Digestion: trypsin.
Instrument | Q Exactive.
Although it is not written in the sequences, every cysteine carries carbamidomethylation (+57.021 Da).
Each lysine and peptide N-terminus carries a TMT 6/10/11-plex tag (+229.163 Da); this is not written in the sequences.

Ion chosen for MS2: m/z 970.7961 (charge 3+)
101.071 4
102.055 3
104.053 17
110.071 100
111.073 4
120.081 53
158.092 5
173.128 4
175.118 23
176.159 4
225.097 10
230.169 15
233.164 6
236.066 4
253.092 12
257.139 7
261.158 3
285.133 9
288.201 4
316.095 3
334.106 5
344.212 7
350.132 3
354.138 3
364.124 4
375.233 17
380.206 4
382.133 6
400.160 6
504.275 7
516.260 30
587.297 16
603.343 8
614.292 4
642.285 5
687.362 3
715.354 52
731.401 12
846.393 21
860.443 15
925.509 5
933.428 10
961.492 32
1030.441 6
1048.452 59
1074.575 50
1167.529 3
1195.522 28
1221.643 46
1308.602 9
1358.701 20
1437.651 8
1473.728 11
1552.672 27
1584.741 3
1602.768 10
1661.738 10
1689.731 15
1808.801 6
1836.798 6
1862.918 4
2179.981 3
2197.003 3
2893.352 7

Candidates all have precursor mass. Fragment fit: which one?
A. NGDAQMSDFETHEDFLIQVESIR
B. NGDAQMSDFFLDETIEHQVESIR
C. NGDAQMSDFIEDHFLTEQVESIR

C; NGDAQMSDFIEDHFLTEQVESIR.

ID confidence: 99%
Peaks accounted for:
m/z 101.071: immonium Q
m/z 102.055: immonium E
m/z 104.053: immonium M
m/z 110.071: immonium H
m/z 111.073: immonium H M+1
m/z 120.081: immonium F
m/z 158.092: y_1-NH3
m/z 175.118: y_1
m/z 225.097: internal DH-CO
m/z 230.169: tag ion
m/z 233.164: internal FI-CO
m/z 253.092: internal DH
m/z 257.139: internal HF-CO
m/z 261.158: internal FI
m/z 285.133: internal HF
m/z 288.201: y_2
m/z 316.095: internal MSD-H2O
m/z 334.106: internal MSD
m/z 344.212: b_1
m/z 350.132: internal SDF
m/z 364.124: internal EDH-H2O
m/z 375.233: y_3
m/z 382.133: internal EDH
m/z 400.160: internal DHF
m/z 504.275: y_4
m/z 516.260: b_3
m/z 587.297: b_4
m/z 603.343: y_5
m/z 687.362: a_5
m/z 715.354: b_5
m/z 731.401: y_6
m/z 846.393: b_6
m/z 860.443: y_7
m/z 933.428: b_7
m/z 961.492: y_8
m/z 1030.441: b_8-H2O
m/z 1048.452: b_8
m/z 1074.575: y_9
m/z 1167.529: a_9
m/z 1195.522: b_9
m/z 1221.643: y_10
m/z 1308.602: b_10
m/z 1358.701: y_11
m/z 1437.651: b_11
m/z 1473.728: y_12
m/z 1552.672: b_12
m/z 1602.768: y_13
m/z 1661.738: a_13
m/z 1689.731: b_13
m/z 1808.801: a_14
m/z 1836.798: b_14
m/z 1862.918: y_15
m/z 2179.981: b_17